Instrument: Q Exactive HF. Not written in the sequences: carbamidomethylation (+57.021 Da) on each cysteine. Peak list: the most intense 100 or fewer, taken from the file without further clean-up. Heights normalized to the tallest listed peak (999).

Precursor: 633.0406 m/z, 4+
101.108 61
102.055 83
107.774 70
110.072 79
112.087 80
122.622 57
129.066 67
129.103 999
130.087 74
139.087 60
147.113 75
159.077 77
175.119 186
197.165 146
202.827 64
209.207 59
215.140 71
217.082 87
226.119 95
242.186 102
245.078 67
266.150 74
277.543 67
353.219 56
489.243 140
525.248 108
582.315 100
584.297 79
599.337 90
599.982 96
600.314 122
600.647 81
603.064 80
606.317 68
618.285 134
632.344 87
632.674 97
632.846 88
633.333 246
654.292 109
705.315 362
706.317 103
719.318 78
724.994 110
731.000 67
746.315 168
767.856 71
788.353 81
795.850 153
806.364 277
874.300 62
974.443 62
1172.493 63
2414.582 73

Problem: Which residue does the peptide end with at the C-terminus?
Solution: The residue is arginine (R).

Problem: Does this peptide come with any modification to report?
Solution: Yes, specifically phosphorylation on S9.

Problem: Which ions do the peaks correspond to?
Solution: 175.119 is y1; 489.243 is y4; 618.285 is y5; 705.315 is y6; 806.364 is y7; 525.248 is y9^2+; 654.292 is y11^2+; 242.186 is b2; 599.337 is b5; 788.353 is y7-H2O; 746.315 is y13-H3PO4^2+; 795.850 is y14-H3PO4^2+; 353.219 is b3-H2O; 582.315 is b5-NH3; 101.108 is a1; 102.055 is immonium E; 112.087 is immonium R-NH3; 706.317 is y6 isotope

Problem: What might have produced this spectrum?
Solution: KIEIDNKVS(ph)DEEDKTSEGQER, probability 99%

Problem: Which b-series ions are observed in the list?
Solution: b2 and b5.

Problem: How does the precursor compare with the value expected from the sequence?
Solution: We calculate m/z 633.0393, so the error is +2.1 ppm.

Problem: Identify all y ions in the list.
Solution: y1, y4, y5, y6, y7, y9 and y11.